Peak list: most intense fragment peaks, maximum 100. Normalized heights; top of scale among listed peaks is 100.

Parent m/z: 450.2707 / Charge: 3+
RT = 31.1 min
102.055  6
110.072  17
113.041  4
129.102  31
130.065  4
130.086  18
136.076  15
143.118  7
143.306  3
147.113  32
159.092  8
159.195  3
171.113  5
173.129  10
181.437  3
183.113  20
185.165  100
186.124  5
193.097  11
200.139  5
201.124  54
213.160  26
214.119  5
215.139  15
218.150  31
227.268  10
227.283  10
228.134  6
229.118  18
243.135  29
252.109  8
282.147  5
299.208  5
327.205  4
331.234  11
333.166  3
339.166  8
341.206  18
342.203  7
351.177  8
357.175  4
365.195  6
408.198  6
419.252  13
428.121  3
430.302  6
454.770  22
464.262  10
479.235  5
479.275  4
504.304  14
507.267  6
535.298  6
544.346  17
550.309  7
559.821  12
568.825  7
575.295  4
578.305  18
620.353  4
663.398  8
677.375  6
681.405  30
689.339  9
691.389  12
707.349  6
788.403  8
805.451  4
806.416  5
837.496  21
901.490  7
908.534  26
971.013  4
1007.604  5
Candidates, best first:
#1 VLEVAGVHNVLAK, 99%
Modifications: none
Formula: C61H105N17O17
Explained intensity: 74%
Precursor neutral mass: 1347.790 Da
Identified fragments: imm. E = 102.055 | imm. H = 110.072 | y1-H2O = 129.102 | y1-NH3 = 130.086 | int. VA-CO = 143.118 | y1 = 147.113 | int. VA = 171.113 | a2 = 185.165 | int. NV-CO = 186.124 | y2-H2O = 200.139 | y2-NH3 = 201.124 | b2 = 213.160 | int. NV = 214.119 | int. LE-CO = 215.139 | y2 = 218.150 | int. VAG = 228.134 | int. EV = 229.118 | int. LE = 243.135 | int. HN = 252.109 | int. NVL = 327.205 | y3 = 331.234 | y6^2 = 341.206 | b3 = 342.203 | int. VHN = 351.177 | int. EVAG = 357.175 | int. AGVH = 365.195 | int. GVHN = 408.198 | y8^2 = 419.252 | y4 = 430.302 | y9^2 = 454.770 | int. HNVL = 464.262 | y10^2 = 504.304 | y5 = 544.346 | y11-H2O^2 = 559.821 | y11^2 = 568.825 | y6 = 681.405 | b8 = 805.451 | y8 = 837.496 | b9-H2O = 901.490 | y9 = 908.534 | y10 = 1007.604

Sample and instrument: The digestion used trypsin. Dissociation method: HCD.